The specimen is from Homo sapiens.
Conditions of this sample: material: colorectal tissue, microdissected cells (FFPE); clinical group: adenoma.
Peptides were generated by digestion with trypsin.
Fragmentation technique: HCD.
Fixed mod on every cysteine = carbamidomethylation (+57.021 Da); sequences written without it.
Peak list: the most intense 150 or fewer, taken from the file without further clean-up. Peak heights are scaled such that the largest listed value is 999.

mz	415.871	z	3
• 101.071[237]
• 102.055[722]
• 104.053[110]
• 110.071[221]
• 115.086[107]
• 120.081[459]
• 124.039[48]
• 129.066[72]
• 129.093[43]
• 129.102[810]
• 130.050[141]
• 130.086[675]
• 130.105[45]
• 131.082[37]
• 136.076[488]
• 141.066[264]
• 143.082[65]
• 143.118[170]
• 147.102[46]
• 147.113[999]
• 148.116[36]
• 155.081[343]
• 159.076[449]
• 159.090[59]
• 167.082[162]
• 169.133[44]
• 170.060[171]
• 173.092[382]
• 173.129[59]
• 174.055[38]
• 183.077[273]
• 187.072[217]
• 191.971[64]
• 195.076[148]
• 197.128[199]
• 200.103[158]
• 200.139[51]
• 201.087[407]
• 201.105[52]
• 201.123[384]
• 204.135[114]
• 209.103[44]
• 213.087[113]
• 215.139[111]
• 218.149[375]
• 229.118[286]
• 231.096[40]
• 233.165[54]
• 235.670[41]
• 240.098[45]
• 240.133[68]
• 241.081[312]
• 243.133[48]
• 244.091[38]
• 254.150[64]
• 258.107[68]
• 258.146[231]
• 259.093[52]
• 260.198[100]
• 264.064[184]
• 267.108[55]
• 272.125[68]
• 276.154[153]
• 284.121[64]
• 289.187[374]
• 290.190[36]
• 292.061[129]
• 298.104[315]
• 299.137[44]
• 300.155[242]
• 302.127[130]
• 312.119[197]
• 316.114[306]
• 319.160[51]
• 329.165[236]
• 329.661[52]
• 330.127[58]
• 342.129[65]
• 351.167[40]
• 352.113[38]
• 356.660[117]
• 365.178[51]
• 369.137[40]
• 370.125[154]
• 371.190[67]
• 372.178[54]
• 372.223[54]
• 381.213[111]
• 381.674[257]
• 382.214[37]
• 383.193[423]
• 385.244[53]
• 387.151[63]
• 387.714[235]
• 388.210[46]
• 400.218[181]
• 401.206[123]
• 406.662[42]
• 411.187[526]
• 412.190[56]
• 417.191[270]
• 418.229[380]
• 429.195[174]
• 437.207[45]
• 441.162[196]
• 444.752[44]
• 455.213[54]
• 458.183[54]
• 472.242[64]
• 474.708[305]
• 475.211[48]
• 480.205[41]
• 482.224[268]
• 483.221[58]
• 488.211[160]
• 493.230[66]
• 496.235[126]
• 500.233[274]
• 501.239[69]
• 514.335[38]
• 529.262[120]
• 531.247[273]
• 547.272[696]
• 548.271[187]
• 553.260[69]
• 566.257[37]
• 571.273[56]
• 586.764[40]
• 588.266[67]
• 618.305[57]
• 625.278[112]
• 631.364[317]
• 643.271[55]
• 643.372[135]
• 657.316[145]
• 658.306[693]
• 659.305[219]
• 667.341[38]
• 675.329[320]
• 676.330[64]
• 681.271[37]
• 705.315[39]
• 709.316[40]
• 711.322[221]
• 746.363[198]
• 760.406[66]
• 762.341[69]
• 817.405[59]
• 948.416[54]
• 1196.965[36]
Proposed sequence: EADLAAQEEAAK
ID confidence: 0.99
Chemical formula: C51H84N14O22 | Explained intensity: 58% | Protein's organism: Homo sapiens | Measured neutral mass: 1244.591 Da
Peak identities:
immonium Q 101.071
a1 102.055
internal AA-CO 115.086
y1-H2O 129.102
y1-NH3 130.086
y1-H2O 13C 130.105
internal AA 143.082
y1 147.113
y1 13C 148.116
internal AD-CO 159.076
a2 173.092
b2-H2O 183.077
internal AD 187.072
internal AQ 200.103
y2-H2O 200.139
b2 201.087
internal AQ 13C 201.105
y2-NH3 201.123
y2 218.149
internal DL 229.118
internal EE-CO 231.096
internal QE-H2O 240.098
internal EE-H2O 241.081
internal QE 258.107
internal EE 259.093
internal EAA 272.125
y3 289.187
y3 13C 290.190
b3-H2O 298.104
internal ADL 300.155
internal EEA-H2O 312.119
b3 316.114
y6-H2O^2+ 329.165
internal EEA 330.127
y7-NH3^2+ 365.178
internal QEE-H2O 369.137
internal ADLA 371.190
internal QEE 387.151
y4-H2O 400.218
y4-NH3 401.206
b4-H2O 411.187
b4-H2O 13C 412.190
y4 418.229
b4 429.195
a5 472.242
b5-H2O 482.224
b5 500.233
b5 13C 501.239
y5-H2O 529.262
y5 547.272
y5 13C 548.271
b6-H2O 553.260
b6 571.273
y6-H2O 657.316
y6-NH3 658.306
y6-NH3 13C 659.305
y6 675.329
y6 13C 676.330
y7 746.363
y8 817.405